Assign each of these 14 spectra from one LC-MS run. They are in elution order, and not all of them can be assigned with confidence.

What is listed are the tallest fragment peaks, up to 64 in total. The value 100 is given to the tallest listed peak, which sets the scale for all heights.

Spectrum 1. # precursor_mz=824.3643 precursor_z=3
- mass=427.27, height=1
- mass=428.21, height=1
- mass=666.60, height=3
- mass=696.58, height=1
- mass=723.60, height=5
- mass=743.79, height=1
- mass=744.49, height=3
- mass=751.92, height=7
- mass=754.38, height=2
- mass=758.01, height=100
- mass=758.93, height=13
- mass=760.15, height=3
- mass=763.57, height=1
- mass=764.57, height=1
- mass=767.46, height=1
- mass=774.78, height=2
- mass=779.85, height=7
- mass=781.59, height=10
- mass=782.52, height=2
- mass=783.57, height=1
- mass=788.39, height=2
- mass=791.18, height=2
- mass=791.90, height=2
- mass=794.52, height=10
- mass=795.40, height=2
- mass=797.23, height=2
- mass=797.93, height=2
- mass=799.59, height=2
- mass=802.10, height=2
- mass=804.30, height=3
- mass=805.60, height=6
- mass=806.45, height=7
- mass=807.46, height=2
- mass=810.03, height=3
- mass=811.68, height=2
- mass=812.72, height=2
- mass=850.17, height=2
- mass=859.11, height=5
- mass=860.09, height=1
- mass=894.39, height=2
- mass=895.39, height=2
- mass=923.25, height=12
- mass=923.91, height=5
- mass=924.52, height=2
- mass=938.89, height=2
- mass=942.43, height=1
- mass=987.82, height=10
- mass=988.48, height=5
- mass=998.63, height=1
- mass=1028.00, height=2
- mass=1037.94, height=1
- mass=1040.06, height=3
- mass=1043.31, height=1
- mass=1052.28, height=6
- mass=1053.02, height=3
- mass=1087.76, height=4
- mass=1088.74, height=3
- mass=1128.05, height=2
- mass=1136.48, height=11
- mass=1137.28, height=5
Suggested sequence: AGAPAEEGAEAADNQREEAADNQR as its M+1 isotope
Est. probability: 35%
Close rivals: AGAPAEEGAEAADNQREEAADN(deam)QR - 20%; AGAPAEEGAEAADN(deam)QREEAADNQR - 10%; AGAPAEEGAEAADNQREEAADNQ(deam)R - 10%; none of these - 25%
What each peak is (top candidate):
mz,ion
723.60,y12^2
758.01,y21^3
781.59,y22^3
794.52,y14^2
859.11,y15^2
894.39,y16^2
923.25,y17^2
987.82,y18^2
1087.76,y20^2
1136.48,y21^2

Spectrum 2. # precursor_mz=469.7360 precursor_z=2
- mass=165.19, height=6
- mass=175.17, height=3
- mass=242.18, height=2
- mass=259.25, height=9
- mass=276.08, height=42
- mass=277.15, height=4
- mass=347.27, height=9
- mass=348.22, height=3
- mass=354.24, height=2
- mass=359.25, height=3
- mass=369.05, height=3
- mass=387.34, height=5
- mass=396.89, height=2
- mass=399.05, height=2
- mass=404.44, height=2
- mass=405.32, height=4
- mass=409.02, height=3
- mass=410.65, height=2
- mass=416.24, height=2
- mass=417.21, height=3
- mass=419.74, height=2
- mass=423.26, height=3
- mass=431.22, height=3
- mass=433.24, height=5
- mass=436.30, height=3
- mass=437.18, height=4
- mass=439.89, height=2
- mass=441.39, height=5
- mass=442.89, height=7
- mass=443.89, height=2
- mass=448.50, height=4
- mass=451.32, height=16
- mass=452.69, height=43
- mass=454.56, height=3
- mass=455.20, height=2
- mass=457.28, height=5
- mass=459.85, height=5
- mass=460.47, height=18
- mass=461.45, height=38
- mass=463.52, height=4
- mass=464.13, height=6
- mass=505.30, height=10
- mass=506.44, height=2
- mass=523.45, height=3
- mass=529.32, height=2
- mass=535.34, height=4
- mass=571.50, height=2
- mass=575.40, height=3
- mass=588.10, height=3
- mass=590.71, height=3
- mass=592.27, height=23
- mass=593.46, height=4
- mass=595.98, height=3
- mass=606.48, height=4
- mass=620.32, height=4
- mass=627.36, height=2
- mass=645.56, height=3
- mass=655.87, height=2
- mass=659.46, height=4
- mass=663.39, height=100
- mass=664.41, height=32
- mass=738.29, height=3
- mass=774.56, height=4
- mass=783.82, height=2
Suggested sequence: FQASTQTR
Est. probability: 99%
Mods: none
Chemical formula: C39H63N13O14
Mass error: -4.6 ppm
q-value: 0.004
Species: Homo sapiens
Order not fixed by the main ion series: F1-Q2, Q6-T7
What each peak is:
mz,ion
175.17,y1
259.25,b2-NH3 or y2-NH3
276.08,b2 or y2
347.27,b3
416.24,b4-H2O
417.21,b4-NH3
460.47,precursor-H2O^2
505.30,y4
506.44,y4 13C
535.34,b5
592.27,y5
593.46,y5 13C
663.39,y6
664.41,y6 13C

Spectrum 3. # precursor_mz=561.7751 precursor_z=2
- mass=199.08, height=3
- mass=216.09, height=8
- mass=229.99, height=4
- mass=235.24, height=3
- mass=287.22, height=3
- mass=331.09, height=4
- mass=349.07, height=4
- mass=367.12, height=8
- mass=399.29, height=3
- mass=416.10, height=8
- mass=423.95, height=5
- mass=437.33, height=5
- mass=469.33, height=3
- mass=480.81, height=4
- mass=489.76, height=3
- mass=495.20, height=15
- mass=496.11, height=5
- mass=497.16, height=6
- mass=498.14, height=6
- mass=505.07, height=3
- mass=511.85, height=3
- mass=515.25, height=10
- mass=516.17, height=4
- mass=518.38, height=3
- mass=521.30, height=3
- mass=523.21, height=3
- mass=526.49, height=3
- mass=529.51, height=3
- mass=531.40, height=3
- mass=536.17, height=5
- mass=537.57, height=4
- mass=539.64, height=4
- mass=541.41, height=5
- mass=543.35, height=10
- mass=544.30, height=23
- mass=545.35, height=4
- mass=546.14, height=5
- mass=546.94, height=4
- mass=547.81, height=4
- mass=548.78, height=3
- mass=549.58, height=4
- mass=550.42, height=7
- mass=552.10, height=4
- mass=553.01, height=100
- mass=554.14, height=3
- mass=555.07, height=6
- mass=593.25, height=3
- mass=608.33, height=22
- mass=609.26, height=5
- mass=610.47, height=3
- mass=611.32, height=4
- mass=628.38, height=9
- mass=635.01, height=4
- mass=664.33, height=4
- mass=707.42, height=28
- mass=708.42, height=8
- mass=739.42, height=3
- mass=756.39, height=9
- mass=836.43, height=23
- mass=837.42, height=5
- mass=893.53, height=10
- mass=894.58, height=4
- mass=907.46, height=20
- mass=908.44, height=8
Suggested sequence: NTAEVLQHPN
Est. probability: 99%
Mods: none
Chemical formula: C47H75N15O17
Mass error: -9.7 ppm
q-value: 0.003
Species: Homo sapiens
Order not fixed by the main ion series: N1-T2, P9-N10
What each peak is:
mz,ion
199.08,b2-NH3
216.09,b2
287.22,b3
367.12,y3
416.10,b4
495.20,y4
496.11,y4 13C
497.16,b5-H2O
515.25,b5
516.17,b5 13C
553.01,precursor-H2O^2
608.33,y5
609.26,y5 13C
611.32,b6-NH3
628.38,b6
707.42,y6
708.42,y6 13C
739.42,b7-NH3
756.39,b7
836.43,y7
837.42,y7 13C
893.53,b8
894.58,b8 13C
907.46,y8
908.44,y8 13C

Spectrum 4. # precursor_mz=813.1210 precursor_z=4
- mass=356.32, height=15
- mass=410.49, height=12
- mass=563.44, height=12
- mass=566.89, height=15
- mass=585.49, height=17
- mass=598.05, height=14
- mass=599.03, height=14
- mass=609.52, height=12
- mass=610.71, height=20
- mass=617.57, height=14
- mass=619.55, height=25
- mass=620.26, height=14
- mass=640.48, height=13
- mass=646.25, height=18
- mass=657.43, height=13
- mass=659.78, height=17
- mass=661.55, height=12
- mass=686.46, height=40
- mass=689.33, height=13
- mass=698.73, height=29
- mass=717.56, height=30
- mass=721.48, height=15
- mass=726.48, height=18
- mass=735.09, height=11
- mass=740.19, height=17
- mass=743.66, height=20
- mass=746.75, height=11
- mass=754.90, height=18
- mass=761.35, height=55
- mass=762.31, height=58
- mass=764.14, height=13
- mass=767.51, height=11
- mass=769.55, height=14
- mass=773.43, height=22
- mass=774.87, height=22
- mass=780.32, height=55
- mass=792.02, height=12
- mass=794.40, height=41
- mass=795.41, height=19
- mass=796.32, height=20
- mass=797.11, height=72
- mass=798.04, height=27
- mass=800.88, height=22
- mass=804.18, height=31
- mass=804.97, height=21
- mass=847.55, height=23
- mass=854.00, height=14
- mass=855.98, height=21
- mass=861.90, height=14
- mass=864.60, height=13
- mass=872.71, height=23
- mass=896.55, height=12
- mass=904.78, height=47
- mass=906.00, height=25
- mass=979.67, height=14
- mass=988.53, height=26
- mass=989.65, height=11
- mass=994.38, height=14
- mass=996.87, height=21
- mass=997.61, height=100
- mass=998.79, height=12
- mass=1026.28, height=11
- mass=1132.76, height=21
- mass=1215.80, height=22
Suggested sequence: GSGFGHNGVDGN(deam)GVGQSQAGSGSTPSEPHPVLEK as its M+1 isotope
Est. probability: 25%
Close rivals: GSGFGHN(deam)GVDGN(deam)GVGQSQAGSGSTPSEPHPVLEK - 20%; GSGFGHN(deam)GVDGNGVGQSQ(deam)AGSGSTPSEPHPVLEK - 15%; GSGFGHNGVDGN(deam)GVGQSQ(deam)AGSGSTPSEPHPVLEK - 10%; none of these - 30%
What each peak is (top candidate):
mz,ion
410.49,y7^2
585.49,y5
617.57,y11^2
646.25,y19^3
657.43,b15^2 or b7
721.48,b16^2
761.35,y15^2
796.32,b9-NH3
797.11,y16^2
864.60,b19^2
904.78,y18^2
996.87,y20^2
1132.76,y23^2 or y10
1215.80,b27^2

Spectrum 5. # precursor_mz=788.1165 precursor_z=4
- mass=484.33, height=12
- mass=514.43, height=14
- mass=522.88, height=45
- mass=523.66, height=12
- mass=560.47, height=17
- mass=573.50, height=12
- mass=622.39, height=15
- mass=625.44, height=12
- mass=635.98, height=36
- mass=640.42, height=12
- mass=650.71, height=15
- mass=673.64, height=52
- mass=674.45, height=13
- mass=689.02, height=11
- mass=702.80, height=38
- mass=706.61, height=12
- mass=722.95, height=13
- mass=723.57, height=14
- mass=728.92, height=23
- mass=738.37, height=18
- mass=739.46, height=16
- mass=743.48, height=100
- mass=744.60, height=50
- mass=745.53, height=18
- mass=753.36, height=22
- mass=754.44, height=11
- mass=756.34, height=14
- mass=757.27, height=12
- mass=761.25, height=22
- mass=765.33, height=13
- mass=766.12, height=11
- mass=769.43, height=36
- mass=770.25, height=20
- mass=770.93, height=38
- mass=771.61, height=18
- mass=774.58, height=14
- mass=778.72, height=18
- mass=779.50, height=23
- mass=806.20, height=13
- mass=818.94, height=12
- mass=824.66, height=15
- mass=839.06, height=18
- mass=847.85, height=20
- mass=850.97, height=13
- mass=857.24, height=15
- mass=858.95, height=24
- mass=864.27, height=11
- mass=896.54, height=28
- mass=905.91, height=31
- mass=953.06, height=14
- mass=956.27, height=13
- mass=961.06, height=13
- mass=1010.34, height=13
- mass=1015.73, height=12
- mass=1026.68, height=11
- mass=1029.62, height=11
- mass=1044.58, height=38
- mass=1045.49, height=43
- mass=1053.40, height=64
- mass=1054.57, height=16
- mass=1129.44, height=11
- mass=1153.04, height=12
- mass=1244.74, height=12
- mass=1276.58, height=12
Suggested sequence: VDLHTSGEHSELVQ(deam)EENLSPGTQTPSNDK
Est. probability: 30%
Close rivals: VDLHTSGEHSELVQEEN(deam)LSPGTQTPSNDK - 30%; VDLHTSGEHSELVQEENLSPGTQTPSNDK as its M+1 isotope - 20%; none of these - 20%
Species: Homo sapiens
What each peak is (top candidate):
mz,ion
522.88,y10^2
635.98,b17^3
673.64,b18^3
702.80,b13^2 or b19^3
896.54,b16^2 or b25^3
1010.34,b18^2
1044.58,y10
1045.49,b10-H2O
1053.40,b19^2
1244.74,y12

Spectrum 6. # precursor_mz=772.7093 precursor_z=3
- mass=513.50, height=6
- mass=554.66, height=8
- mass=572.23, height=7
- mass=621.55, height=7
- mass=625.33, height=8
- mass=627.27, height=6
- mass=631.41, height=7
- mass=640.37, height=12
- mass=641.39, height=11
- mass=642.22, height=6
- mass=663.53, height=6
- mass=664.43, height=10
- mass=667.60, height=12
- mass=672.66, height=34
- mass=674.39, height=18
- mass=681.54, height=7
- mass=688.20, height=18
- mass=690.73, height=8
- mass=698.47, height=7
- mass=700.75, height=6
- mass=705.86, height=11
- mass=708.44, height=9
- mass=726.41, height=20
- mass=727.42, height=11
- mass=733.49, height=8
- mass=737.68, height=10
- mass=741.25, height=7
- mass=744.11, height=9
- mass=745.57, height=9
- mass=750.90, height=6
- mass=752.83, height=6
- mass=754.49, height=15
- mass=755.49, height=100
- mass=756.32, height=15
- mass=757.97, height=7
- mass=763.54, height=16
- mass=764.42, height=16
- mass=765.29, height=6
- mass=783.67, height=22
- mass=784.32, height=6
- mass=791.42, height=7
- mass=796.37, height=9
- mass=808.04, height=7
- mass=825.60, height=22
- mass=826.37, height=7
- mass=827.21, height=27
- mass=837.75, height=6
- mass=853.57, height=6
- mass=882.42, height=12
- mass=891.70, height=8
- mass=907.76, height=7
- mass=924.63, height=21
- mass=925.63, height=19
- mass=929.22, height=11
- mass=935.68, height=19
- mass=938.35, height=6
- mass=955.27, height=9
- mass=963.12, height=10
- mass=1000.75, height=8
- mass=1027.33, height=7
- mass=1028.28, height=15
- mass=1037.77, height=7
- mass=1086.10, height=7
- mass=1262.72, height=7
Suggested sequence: FN(deam)GESQSPGESGTIVVTLNNHK
Est. probability: 50%
Close rivals: FNGESQSPGESGTIVVTLNNHK as its M+1 isotope - 25%; FNGESQ(deam)SPGESGTIVVTLNNHK - 10%; none of these - 15%
Species: Homo sapiens
What each peak is (top candidate):
mz,ion
625.33,y5
640.37,b13^2
664.43,b6
708.44,y6-H2O
726.41,y6
727.42,y6 13C
737.68,b15-H2O^2
783.67,y15^2
825.60,y7
827.21,y16^2
924.63,y8
1037.77,y9

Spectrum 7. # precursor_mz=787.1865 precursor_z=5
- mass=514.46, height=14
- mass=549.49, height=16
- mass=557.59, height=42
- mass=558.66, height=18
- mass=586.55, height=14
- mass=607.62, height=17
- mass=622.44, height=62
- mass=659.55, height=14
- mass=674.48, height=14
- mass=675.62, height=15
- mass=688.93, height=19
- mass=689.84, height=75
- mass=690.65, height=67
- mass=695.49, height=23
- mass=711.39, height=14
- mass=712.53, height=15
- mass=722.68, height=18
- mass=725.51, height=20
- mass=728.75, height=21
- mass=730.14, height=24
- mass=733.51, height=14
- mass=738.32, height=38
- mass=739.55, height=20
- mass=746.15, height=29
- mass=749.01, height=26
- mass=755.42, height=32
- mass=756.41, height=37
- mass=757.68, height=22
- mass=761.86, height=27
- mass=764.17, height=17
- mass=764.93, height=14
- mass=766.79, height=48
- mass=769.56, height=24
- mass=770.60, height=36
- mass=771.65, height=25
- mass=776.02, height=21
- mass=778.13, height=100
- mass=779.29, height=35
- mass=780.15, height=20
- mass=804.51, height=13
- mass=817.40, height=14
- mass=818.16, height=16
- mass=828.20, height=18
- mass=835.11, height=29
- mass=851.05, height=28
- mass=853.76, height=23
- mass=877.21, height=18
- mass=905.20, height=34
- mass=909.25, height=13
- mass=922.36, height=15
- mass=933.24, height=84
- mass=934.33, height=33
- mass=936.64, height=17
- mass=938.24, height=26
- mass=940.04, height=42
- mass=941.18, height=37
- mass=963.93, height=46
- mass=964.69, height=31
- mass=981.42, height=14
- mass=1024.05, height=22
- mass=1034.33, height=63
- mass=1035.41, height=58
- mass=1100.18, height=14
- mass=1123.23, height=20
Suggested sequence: GQHHQQQQAAGGSESHPVPPTAPLTPLLHGEGASQQPR as its M+1 isotope
Est. probability: 25%
Close rivals: none of these - 75%
What each peak is:
mz,ion
586.55,b11^2
689.84,y20^3
755.42,y22^3
835.11,b16^2
933.24,b18^2
940.04,y28^3
1034.33,y20^2

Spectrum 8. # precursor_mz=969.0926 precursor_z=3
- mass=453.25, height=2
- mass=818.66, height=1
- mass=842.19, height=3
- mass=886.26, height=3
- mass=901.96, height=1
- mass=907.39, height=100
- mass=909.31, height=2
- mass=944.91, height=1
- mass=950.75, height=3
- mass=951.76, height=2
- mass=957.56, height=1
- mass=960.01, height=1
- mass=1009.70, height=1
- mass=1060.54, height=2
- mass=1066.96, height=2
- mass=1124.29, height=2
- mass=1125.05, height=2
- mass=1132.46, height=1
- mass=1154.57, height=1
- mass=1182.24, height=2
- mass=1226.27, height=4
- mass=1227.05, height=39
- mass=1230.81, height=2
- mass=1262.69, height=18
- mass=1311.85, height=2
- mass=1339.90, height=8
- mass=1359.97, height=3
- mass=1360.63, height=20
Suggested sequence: GQPVAPYN(deam)TTQFLM(ox)DDHDQEEPDLK
Est. probability: 20%
Close rivals: GQPVAPYNTTQFLM(ox)DDHDQ(deam)EEPDLK - 20%; GQPVAPYNTTQ(deam)FLM(ox)DDHDQEEPDLK - 10%; none of these - 50%
The fragments leave the site open.
What each peak is (top candidate):
mz,ion
453.25,b5
842.19,y21^3
907.39,y23^3
1227.05,y20^2
1262.69,y21^2
1311.85,y22^2
1360.63,y23^2

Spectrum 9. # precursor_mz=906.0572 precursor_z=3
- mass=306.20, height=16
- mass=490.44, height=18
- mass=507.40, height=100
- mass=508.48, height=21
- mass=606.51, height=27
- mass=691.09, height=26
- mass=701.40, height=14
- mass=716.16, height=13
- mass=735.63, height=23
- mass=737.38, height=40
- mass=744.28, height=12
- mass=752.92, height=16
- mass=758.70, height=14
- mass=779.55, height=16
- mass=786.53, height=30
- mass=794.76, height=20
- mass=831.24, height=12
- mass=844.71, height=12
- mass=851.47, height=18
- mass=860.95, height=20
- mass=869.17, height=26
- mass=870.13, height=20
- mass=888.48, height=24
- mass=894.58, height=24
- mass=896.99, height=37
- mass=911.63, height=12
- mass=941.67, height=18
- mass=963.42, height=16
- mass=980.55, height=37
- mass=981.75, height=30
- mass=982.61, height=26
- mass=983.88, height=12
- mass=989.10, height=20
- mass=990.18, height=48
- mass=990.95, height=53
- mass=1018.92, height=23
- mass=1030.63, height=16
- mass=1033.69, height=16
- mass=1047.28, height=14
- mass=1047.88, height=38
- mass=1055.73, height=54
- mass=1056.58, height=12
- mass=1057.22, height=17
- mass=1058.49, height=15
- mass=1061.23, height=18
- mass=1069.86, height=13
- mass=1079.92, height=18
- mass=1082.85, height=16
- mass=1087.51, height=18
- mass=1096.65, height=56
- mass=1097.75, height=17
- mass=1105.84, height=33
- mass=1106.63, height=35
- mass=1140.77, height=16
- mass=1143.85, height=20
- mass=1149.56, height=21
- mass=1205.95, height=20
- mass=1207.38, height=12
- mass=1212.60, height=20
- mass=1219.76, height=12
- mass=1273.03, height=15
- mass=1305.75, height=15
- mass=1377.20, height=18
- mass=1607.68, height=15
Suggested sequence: GEDSLTHTDVSSFQTMDQMVSNMR
Est. probability: 90%
Mods: none
Chemical formula: C109H174N32O43S3
Mass error: -2.8 ppm
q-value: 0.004
Species: Homo sapiens
Order not fixed by the main ion series: G1-H7, T8-V10, S11-Q14, T15-M16, D17-Q18, S21-N22, M23-R24
What each peak is:
mz,ion
306.20,y2
507.40,y4
508.48,y4 13C
606.51,y5
735.63,y12-H2O^2
737.38,y6
752.92,b14^2
869.17,b16^2
980.55,y8
989.10,y17^2
1047.28,b19-H2O^2
1055.73,b10
1056.58,b10 13C
1096.65,b20-H2O^2
1105.84,b20^2
1212.60,y10

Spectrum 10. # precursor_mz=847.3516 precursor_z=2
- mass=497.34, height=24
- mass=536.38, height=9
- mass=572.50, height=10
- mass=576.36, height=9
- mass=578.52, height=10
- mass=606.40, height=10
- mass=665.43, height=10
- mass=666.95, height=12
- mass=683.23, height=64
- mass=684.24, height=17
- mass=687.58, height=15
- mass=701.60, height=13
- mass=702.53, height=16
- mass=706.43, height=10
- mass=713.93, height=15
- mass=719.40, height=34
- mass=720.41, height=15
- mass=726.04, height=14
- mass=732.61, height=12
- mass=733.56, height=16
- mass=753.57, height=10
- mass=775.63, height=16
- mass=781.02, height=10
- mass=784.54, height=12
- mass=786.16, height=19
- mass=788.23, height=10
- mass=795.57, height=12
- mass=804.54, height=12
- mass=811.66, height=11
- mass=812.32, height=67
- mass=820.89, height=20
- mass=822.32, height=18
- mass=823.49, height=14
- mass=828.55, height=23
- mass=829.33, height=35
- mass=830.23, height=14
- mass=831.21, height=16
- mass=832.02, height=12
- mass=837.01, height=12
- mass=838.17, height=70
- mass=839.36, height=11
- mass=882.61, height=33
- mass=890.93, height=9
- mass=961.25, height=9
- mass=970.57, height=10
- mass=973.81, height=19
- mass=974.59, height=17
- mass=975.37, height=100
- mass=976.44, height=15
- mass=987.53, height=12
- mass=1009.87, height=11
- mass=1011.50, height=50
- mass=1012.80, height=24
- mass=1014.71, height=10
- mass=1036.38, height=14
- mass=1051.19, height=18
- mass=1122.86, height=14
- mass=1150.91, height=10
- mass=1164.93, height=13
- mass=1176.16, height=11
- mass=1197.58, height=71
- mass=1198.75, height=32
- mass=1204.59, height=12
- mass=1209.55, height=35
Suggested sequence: IEIESFYEGEDFSE
Est. probability: 85%
Close rivals: none of these - 15%
Mods: none
Chemical formula: C76H104N14O30
Mass error: -9.2 ppm
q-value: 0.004
Species: Homo sapiens
Order not fixed by the main ion series: I1-E4, S5-F6, G9-E10, D11-E14
What each peak is:
mz,ion
497.34,y4
683.23,y6
684.24,y6 13C
719.40,b6
720.41,b6 13C
812.32,y7
838.17,precursor-H2O^2
882.61,b7
975.37,y8
976.44,y8 13C
1011.50,b8
1197.58,b10
1198.75,b10 13C
1209.55,y10

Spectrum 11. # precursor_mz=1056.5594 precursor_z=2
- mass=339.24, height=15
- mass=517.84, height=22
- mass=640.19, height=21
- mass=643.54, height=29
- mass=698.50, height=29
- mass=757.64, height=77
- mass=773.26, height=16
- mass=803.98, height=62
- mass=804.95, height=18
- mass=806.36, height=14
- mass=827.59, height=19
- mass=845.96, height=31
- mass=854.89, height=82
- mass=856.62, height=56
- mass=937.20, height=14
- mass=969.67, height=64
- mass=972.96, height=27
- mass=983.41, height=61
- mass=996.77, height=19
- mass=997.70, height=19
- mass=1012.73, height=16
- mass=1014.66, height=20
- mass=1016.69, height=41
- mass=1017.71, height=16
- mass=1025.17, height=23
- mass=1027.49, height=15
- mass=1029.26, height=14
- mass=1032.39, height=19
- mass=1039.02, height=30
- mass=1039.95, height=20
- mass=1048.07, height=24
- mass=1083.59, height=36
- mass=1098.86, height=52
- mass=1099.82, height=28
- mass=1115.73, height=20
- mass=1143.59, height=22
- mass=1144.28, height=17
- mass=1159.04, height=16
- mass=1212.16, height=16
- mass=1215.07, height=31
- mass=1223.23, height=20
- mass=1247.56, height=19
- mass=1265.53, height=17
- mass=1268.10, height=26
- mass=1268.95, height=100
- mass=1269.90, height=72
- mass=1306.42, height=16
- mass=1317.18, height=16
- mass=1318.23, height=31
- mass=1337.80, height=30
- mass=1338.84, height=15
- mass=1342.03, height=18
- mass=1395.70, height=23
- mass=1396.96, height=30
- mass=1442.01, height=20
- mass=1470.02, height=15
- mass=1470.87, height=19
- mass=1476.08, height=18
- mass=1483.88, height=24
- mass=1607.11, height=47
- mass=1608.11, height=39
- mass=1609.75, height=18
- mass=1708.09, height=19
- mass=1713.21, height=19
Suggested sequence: SVAFTPLQGLEIVNPQAAEK
Est. probability: 99%
Mods: none
Chemical formula: C95H154N24O30
Mass error: -10.4 ppm
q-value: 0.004
Species: Homo sapiens
Order not fixed by the main ion series: S1-F4, P6-L7, G9-L10, P15-K20
What each peak is:
mz,ion
643.54,y6
698.50,b7-H2O
757.64,y7
803.98,y15^2
827.59,b8-NH3
854.89,y16^2
856.62,y8
969.67,y9
996.77,b10-H2O
997.70,b10-NH3
1014.66,b10
1048.07,precursor-H2O^2
1098.86,y10
1099.82,y10 13C
1268.95,y12
1269.90,y12 13C
1396.96,y13
1442.01,a14
1470.02,b14
1607.11,y15
1608.11,y15 13C
1708.09,y16

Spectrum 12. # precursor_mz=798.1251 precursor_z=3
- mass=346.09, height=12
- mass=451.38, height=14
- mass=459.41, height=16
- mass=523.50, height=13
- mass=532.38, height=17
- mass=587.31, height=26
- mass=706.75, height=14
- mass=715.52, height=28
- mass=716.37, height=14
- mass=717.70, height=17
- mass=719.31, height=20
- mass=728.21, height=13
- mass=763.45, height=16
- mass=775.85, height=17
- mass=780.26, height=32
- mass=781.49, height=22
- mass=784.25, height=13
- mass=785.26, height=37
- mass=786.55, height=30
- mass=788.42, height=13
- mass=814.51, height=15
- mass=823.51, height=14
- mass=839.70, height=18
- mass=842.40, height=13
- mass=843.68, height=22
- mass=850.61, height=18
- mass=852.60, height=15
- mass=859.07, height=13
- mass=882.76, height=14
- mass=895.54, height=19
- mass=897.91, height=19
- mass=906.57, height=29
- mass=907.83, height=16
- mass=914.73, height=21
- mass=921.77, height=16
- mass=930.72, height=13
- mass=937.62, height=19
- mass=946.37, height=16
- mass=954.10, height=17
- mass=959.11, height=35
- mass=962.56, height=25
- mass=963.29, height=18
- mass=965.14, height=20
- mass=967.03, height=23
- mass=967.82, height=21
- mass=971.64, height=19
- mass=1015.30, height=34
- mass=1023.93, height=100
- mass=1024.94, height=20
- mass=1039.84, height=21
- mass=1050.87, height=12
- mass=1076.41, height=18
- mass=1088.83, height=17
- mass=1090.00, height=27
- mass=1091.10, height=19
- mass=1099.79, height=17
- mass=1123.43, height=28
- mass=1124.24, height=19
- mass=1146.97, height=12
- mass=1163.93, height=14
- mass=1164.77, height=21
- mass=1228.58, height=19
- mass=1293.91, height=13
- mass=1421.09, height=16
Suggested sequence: QILLLQLDLIEQQQQQLQAK as its M+1 isotope
Est. probability: 70%
Close rivals: Q(deam)ILLLQLDLIEQQQQQLQAK - 15%; none of these - 15%
Species: Homo sapiens
What each peak is (top candidate):
mz,ion
451.38,b4-NH3
459.41,y4
587.31,y5
715.52,y6
716.37,y6 13C
728.21,y12^2
785.26,y13^2
843.68,y7
937.62,b8
962.56,y16^2
967.03,b16^2
971.64,y8
1023.93,b17^2
1050.87,b9
1099.79,y9
1123.43,b19^2 or y19-H2O^2
1163.93,b10
1228.58,y10

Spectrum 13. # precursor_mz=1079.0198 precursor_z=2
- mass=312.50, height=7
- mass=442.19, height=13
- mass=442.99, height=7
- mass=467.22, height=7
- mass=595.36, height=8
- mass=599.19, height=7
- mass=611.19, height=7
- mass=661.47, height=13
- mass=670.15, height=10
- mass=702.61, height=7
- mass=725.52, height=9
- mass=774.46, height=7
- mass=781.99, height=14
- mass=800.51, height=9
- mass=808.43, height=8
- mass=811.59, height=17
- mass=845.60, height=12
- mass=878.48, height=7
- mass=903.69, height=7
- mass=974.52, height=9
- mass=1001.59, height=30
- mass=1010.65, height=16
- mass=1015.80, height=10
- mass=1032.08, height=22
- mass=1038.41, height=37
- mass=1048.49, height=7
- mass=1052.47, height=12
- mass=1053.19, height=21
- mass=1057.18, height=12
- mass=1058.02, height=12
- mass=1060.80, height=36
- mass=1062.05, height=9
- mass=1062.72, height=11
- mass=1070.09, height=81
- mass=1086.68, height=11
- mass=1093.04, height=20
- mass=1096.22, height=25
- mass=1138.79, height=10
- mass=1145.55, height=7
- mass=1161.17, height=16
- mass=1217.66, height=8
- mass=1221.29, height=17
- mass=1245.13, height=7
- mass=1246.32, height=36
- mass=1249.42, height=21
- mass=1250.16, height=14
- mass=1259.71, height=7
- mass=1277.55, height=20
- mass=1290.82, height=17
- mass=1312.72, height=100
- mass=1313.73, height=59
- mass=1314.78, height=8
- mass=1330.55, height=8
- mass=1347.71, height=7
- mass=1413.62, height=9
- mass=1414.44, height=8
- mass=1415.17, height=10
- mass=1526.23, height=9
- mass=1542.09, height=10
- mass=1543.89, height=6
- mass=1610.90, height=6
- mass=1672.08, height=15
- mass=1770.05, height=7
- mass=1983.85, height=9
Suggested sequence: QEEVEQTPLQ(deam)EALNQLMR
Est. probability: 40%
Close rivals: QEEVEQ(deam)TPLQEALNQLMR - 15%; Q(deam)EEVEQTPLQEALNQLMR - 15%; QEEVEQTPLQEALNQLMR as its M+1 isotope - 10%; none of these - 20%
What each peak is (top candidate):
mz,ion
661.47,y5
725.52,b6-H2O
774.46,y6
845.60,y7
974.52,y8
1070.09,precursor-H2O^2
1086.68,y9-NH3
1312.72,b11
1610.90,b14
1672.08,y14

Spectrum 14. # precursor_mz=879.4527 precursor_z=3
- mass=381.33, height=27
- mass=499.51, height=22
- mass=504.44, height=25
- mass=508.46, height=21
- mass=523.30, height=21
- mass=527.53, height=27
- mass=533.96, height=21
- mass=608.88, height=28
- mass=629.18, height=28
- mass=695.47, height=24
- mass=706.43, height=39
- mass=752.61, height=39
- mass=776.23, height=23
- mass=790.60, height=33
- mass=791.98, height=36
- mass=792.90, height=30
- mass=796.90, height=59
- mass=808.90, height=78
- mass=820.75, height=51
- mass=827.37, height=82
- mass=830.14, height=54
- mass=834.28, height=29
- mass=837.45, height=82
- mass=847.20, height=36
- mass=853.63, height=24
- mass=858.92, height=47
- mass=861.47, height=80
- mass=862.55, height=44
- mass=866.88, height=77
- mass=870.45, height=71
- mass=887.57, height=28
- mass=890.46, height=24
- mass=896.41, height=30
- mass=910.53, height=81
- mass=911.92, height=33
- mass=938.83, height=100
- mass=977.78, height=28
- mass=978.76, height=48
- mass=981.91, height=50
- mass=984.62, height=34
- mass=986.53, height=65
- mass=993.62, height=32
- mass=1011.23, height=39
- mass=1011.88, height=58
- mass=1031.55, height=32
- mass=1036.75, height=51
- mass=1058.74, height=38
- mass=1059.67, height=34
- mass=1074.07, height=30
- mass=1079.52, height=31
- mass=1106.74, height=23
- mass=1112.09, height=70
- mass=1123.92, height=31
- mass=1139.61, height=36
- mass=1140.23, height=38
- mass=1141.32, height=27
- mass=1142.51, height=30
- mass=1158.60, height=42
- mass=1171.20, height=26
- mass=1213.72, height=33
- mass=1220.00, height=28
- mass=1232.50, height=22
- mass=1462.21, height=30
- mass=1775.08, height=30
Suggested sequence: LPFYDLLDELIKPTSLASDNSQR as its M+1 isotope
Est. probability: 30%
Close rivals: none of these - 70%
What each peak is:
mz,ion
504.44,y4
706.43,y6
830.14,y15^2 or b14^2
887.57,y16^2
890.46,y8
1106.74,b9
1123.92,b20^2
1139.61,y20^2

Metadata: The biological material was derived from Homo sapiens. The protease here was trypsin. Spectra from LTQ Orbitrap Velos, fragmentation method CID. Fragments were measured at unit resolution, so match them within 0.5 m/z.